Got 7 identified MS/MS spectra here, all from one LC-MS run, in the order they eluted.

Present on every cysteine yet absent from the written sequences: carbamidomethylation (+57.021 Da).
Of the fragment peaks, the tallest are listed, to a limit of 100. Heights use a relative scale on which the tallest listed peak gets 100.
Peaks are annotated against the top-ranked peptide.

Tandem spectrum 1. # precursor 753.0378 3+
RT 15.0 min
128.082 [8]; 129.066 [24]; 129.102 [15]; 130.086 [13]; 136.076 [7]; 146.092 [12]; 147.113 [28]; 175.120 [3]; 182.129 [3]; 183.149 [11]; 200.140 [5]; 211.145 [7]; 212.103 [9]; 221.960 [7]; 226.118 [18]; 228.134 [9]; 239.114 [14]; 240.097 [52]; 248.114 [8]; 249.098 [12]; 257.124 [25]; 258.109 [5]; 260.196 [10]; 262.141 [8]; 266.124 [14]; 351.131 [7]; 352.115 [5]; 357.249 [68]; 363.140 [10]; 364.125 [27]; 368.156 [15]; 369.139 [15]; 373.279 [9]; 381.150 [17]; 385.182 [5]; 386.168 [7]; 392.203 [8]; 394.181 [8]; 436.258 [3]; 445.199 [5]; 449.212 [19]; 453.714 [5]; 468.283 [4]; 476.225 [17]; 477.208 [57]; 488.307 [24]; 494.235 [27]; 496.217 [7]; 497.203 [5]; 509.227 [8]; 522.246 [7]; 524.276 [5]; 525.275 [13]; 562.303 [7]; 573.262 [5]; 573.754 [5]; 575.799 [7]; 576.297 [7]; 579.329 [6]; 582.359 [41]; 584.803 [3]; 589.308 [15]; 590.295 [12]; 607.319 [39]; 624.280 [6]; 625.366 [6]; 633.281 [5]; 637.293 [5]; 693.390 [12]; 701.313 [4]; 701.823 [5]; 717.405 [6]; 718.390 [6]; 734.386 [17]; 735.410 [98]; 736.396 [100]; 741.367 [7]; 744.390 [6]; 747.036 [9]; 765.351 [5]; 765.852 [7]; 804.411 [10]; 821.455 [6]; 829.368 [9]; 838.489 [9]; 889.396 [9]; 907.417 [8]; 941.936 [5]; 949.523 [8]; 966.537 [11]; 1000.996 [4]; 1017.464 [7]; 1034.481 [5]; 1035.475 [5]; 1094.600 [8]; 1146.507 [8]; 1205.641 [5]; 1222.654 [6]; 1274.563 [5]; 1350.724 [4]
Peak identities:
y1	147.113
y2	260.196
y3	357.249
y5	582.359
y7	838.489
y8	966.537
y9	1094.600
y10	1222.654
y11	1350.724
y12^2	744.390
y16^2	1000.996
b2	257.124
b3	386.168
b7	907.417
b8	1035.475
y1-H2O	129.102
y1-NH3	130.086
y4-NH3	468.283
y6-NH3	693.390
y7-NH3	821.455
y8-NH3	949.523
y10-NH3	1205.641
b2-H2O	239.114
b2-NH3	240.097
b3-H2O	368.156
b3-NH3	369.139
b4-H2O	496.217
b4-NH3	497.203
b5-H2O	624.280
b7-H2O	889.396
b7-H2O^2	445.199
b8-H2O	1017.464
b8-H2O^2	509.227
b9-NH3	1146.507
b9-H2O^2	573.262
b9-NH3^2	573.754
b10-NH3	1274.563
b10-H2O^2	637.293
b11-H2O^2	701.313
b12-H2O^2	765.351
b12-NH3^2	765.852
b13-H2O^2	829.368
b15-H2O^2	941.936
parent-H2O^3	747.036
internal-QQQ	385.182
internal-QQH	394.181
internal-PQPL	436.258
internal-QQQH	522.246
Candidate: QQEQQQHQQQQQQPQPLK [99%]
Chemical formula: C93H149N33O33
Precursor error: -3.5 ppm
Share of listed intensity explained: 41%
Measured neutral mass: 2256.092 Da
Residues the ladder does not order: P14-Q15

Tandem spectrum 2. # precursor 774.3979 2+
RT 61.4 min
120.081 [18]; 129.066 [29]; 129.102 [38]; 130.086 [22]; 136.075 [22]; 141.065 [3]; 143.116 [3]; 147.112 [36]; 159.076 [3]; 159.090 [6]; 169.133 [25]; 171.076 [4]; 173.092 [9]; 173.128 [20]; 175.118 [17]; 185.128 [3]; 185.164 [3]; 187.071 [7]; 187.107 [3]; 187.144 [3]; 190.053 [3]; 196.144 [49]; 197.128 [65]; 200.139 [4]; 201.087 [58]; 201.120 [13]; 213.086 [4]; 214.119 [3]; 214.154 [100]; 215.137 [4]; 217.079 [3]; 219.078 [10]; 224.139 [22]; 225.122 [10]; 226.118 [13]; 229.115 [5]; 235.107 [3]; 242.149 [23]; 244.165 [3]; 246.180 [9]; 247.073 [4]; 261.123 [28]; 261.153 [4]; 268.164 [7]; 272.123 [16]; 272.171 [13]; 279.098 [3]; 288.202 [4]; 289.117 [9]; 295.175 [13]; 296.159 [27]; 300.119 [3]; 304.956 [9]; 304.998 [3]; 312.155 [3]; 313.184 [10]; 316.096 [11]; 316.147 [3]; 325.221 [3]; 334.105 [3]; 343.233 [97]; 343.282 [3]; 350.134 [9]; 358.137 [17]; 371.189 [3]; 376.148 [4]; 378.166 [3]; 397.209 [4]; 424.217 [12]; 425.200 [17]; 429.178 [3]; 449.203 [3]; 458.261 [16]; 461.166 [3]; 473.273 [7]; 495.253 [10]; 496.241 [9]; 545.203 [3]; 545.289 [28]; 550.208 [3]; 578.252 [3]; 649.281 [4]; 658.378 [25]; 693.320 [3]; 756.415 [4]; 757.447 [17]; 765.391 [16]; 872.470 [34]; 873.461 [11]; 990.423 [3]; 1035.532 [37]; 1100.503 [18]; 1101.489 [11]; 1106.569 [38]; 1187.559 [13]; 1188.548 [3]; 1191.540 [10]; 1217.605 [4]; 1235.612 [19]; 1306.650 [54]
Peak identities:
y1	147.112
y2	246.180
y3	343.233
y4	458.261
y5	545.289
y6	658.378
y7	757.447
y8	872.470
y9	1035.532
y10	1106.569
y11	1235.612
y12	1306.650
b2	242.149
b3	313.184
y1-H2O	129.102
y1-NH3	130.086
y3-H2O	325.221
y11-H2O	1217.605
b2-H2O	224.139
b2-NH3	225.122
b3-H2O	295.175
b3-NH3	296.159
b4-H2O	424.217
b4-NH3	425.200
b5-H2O	495.253
b5-NH3	496.241
b11-H2O	1187.559
b11-NH3	1188.548
a2	214.154
parent-H2O^2	765.391
internal-PV-CO	169.133
internal-AE-CO	173.092
internal-IA	185.128
internal-PV	197.128
internal-AE	201.087
internal-DP	213.086
internal-AY	235.107
internal-AEA	272.123
internal-YD	279.098
internal-SDP	300.119
internal-DPV	312.155
internal-LSD	316.147
internal-AYD	350.134
internal-YDV	378.166
internal-AYDV	449.203
imm(Y)	136.075
Candidate: QIAEAYDVLSDPVK [99%]
Chemical formula: C69H110N16O24
Precursor error: -4.3 ppm
Share of listed intensity explained: 69%
Measured neutral mass: 1546.781 Da
Residues the ladder does not order: Q1-I2

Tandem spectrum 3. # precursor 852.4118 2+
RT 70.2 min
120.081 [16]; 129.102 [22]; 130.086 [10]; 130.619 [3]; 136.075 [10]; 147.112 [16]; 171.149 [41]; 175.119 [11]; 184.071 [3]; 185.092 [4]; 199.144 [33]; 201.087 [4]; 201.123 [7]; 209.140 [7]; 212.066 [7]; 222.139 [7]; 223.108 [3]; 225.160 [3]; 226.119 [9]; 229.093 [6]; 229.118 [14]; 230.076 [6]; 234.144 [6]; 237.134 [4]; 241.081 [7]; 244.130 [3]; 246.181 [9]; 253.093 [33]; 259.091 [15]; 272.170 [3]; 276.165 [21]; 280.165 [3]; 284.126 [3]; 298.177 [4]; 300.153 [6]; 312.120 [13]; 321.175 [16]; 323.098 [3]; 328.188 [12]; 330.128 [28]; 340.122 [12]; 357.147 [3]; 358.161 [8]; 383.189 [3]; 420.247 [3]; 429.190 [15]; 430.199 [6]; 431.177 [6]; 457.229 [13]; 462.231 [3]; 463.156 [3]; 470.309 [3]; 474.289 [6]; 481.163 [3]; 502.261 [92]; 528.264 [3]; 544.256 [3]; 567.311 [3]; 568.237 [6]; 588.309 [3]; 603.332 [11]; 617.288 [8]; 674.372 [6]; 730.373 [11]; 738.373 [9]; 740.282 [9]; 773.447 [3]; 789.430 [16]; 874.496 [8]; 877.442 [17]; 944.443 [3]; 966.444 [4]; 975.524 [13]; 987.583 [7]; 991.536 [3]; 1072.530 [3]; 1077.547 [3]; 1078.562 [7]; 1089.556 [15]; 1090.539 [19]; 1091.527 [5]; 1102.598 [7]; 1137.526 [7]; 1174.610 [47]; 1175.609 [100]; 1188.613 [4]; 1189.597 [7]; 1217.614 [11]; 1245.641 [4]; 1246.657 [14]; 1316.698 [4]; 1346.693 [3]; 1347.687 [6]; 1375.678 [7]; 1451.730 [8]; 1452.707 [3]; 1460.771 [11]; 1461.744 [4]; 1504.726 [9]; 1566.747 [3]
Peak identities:
y1	147.112
y2	234.144
y3	321.175
y4	420.247
y5	567.311
y7	738.373
y14	1451.730
y15	1566.747
b2	253.093
b3	340.122
b5	568.237
b7	740.282
b9	966.444
b11	1137.526
y1-H2O	129.102
y1-NH3	130.086
y13-H2O	1346.693
y13-NH3	1347.687
imm(F)	120.081
Candidate: HDSLDGDILGNFVSSK [99%]
Chemical formula: C73H114N20O27
Precursor error: -4.2 ppm
Share of listed intensity explained: 18%
Measured neutral mass: 1702.809 Da
Residues the ladder does not order: L4-D5, G6-D7, G10-N11
Probably co-isolated: VVEEAPSIFLDPETR, charge 2, m/z 851.43; its peaks: y1 175.119, b2 199.144, y2 276.165, b3 328.188, b4 457.229, y4 502.261, b5 528.264, y5 617.288, y6 730.373, y7 877.442, y9 1077.547, y10 1174.610, y11 1245.641

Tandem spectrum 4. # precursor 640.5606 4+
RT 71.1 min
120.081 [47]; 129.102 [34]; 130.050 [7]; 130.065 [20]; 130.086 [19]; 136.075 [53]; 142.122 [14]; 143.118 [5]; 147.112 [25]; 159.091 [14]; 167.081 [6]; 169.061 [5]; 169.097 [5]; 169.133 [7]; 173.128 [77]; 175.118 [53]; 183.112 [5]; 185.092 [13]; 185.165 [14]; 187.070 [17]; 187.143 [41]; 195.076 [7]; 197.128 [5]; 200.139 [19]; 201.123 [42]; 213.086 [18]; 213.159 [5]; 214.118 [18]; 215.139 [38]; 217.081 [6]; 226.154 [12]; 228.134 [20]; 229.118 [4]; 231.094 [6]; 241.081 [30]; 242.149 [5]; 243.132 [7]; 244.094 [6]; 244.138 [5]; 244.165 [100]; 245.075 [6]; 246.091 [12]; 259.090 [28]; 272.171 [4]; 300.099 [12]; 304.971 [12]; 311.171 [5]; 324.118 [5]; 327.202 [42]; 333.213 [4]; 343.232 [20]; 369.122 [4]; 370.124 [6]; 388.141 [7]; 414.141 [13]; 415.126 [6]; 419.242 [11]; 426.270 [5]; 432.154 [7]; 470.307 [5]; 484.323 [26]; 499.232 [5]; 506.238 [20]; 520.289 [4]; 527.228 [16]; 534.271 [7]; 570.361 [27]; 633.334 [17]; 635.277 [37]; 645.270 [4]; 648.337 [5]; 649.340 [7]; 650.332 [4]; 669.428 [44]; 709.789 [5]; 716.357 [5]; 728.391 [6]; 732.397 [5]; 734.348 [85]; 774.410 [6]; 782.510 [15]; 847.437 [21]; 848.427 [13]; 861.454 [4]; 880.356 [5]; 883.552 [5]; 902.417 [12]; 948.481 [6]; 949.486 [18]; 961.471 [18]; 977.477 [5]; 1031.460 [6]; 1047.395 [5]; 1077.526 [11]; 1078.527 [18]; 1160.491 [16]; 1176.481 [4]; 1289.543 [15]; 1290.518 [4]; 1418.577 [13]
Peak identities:
y1	147.112
y2	244.165
y3	343.232
y5	570.361
y6	669.428
y7	782.510
y8	883.552
b2	215.139
b6	716.357
b8	902.417
b9	1031.460
b10	1160.491
b11	1289.543
b11^2	645.270
b12	1418.577
b12^2	709.789
y1-H2O	129.102
y1-NH3	130.086
y2-H2O	226.154
b2-H2O	197.128
b15-H2O^2	880.356
a2	187.143
internal-LVN	327.202
internal-VNIV	426.270
Candidate: LTDTERGEEEEEEETLVNIVPK [99%]
Chemical formula: C107H175N27O45
Precursor error: -4.0 ppm
Share of listed intensity explained: 32%
Measured neutral mass: 2558.213 Da
Residues the ladder does not order: L1-T2, D3-R6, G7-E8, N18-I19

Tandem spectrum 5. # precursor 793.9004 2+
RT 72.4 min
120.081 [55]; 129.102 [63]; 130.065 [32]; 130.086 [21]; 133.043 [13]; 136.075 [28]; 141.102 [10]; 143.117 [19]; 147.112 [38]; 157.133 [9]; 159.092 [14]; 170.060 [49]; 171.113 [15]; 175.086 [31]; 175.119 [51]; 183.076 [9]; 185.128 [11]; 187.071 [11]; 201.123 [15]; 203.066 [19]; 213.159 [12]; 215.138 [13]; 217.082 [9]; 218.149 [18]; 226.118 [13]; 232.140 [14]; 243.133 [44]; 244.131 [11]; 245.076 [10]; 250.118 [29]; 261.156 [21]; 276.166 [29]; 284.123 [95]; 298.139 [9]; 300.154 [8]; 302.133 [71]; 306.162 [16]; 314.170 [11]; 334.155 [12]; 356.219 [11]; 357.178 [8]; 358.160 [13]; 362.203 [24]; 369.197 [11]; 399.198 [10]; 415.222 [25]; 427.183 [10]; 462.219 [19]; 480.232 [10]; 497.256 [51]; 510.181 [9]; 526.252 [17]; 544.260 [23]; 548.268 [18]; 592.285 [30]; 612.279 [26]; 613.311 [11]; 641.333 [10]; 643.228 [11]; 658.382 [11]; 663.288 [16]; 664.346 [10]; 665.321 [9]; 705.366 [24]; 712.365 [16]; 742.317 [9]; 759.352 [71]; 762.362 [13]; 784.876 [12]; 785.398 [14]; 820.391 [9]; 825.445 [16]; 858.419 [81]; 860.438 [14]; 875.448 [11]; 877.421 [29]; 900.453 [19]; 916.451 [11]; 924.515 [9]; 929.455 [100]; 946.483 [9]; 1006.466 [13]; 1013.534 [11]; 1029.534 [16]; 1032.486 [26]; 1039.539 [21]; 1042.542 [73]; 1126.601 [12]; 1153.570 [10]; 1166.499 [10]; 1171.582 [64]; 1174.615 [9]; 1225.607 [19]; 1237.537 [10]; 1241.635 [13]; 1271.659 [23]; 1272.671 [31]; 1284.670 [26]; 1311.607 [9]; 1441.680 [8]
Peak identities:
y1	175.119
y2	232.140
y3	369.197
y4	497.256
y5	612.279
y6	759.352
y7	858.419
y8	929.455
y9	1042.542
y10	1171.582
y11	1284.670
b2	203.066
b3	302.133
b4	415.222
b5	544.260
y4-NH3	480.232
y10-H2O	1153.570
b3-H2O	284.123
b5-H2O	526.252
internal-AV-CO	143.117
internal-LA-CO	157.133
internal-AV	171.113
internal-LA	185.128
internal-VL	213.159
internal-LE-CO	215.138
internal-LE	243.133
internal-ELA	314.170
internal-LEL	356.219
imm(F)	120.081
Candidate: DSVLELAVFDQHGR selected as M+1 [90%]
Chemical formula: C69H108N20O23
Share of listed intensity explained: 47%
Measured neutral mass: 1585.786 Da (M+1 peak)
Residues the ladder does not order: D1-S2
Probably co-isolated: [+42.0106]-GLADELALVDADTNK, charge 2, m/z 793.90; its peaks: y1 147.112, y2 261.156, y3 362.203, y5 548.268, y6 663.288, y7 762.362, y8 875.448, y9 946.483

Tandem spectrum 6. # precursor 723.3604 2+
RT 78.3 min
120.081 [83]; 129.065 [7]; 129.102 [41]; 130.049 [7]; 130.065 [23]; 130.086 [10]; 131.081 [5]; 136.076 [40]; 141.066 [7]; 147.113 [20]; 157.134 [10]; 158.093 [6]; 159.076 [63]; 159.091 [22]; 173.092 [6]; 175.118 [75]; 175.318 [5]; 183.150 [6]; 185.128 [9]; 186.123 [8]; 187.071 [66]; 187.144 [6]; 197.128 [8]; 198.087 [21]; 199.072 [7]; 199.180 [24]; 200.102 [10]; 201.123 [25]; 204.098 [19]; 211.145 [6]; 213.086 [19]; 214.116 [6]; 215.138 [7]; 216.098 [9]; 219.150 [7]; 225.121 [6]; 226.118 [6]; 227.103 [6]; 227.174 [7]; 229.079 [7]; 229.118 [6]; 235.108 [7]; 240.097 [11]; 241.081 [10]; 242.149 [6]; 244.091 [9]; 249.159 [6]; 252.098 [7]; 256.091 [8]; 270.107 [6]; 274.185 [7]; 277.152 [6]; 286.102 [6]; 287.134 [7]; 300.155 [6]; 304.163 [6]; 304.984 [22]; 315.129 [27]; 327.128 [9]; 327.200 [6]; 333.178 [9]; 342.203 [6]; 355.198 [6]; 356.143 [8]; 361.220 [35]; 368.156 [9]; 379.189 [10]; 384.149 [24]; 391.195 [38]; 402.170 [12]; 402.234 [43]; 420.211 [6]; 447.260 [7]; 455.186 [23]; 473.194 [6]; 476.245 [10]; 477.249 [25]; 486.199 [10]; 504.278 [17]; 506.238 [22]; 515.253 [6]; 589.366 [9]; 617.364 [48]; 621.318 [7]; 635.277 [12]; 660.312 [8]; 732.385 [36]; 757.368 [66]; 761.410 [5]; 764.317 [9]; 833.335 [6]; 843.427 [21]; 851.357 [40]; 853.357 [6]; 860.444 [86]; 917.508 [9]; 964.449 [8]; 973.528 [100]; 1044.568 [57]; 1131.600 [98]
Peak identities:
y1	175.118
y2	304.163
y3	391.195
y4	504.278
y5	617.364
y6	732.385
y7	860.444
y8	973.528
y9	1044.568
y10	1131.600
b2	187.071
b3	315.129
b4	402.170
b5	473.194
y1-NH3	158.093
y7-NH3	843.427
y11-H2O^2	621.318
b4-H2O	384.149
b5-H2O	455.186
a2	159.076
a3	287.134
internal-AI-CO	157.134
internal-AI	185.128
internal-QS-H2O	198.087
internal-LL-CO	199.180
internal-AQ	200.102
internal-LS	201.123
internal-QS	216.098
internal-LL	227.174
internal-DL	229.118
internal-IQ	242.149
internal-QD	244.091
internal-DLL	342.203
Candidate: DAQSAIQDLLSER [99%]
Chemical formula: C59H100N18O24
Precursor error: -6.6 ppm
Share of listed intensity explained: 52%
Measured neutral mass: 1444.706 Da
Residues the ladder does not order: D1-A2

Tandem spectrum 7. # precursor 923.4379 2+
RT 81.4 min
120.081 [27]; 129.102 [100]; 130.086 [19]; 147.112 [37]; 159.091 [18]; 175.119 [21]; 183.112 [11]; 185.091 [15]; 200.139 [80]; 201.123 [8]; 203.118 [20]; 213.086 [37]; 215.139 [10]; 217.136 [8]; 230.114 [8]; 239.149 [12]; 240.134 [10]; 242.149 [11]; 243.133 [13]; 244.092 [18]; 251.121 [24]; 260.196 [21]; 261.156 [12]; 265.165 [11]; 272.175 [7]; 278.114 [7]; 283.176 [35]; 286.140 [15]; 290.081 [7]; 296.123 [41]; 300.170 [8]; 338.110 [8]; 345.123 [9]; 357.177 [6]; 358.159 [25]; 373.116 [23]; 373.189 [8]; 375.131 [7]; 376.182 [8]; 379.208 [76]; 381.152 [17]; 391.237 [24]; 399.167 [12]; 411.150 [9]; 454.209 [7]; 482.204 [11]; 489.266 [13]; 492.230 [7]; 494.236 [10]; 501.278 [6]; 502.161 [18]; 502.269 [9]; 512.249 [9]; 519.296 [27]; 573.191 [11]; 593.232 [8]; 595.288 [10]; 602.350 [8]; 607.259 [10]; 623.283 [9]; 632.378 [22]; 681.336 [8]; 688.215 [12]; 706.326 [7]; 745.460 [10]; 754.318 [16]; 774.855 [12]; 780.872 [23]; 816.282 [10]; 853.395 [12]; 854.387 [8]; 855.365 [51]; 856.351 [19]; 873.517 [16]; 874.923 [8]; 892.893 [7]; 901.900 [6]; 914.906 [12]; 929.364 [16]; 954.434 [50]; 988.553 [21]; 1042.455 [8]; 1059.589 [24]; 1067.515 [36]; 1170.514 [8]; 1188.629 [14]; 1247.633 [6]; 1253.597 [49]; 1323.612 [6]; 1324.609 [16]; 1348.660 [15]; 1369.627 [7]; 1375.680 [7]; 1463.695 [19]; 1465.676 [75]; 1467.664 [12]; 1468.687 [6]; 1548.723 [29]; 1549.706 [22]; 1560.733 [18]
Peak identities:
y1	147.112
y2	260.196
y3	391.237
y4	519.296
y5	632.378
y6	745.460
y7	873.517
y8	988.553
y9	1059.589
y10	1188.629
y11	1348.660
y12	1463.695
y13	1560.733
y13^2	780.872
b3	286.140
y1-H2O	129.102
y1-NH3	130.086
y4-NH3	502.269
Candidate: GDLPDCEADQLLQMIK [99%]
Chemical formula: C77H128N20O28S2
Precursor error: -1.9 ppm
Share of listed intensity explained: 24%
Measured neutral mass: 1844.861 Da
Residues the ladder does not order: G1-L3
Probably co-isolated: FMQDPMEIFVDDETK, charge 2, m/z 922.91; its peaks: y4 492.230, y5 607.259, y6 706.326, y7 853.395, y11 1323.612

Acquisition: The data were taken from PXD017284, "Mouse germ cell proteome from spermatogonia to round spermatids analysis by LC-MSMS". The sample derives from Mus musculus. Proteomic profiling of mouse male germ cells isolated at nine sub-stages of spermatogenesis, from spermatogonia through meiosis to round spermatids. Each sample's peptides were split into five high-pH fractions and each fraction was analysed three times. Recorded for this sample: material: male germ cells; time: round spermatids; fraction: fraction 1. The enzyme used for digestion was trypsin. Mass spectrometer Q Exactive HF, fragmentation HCD.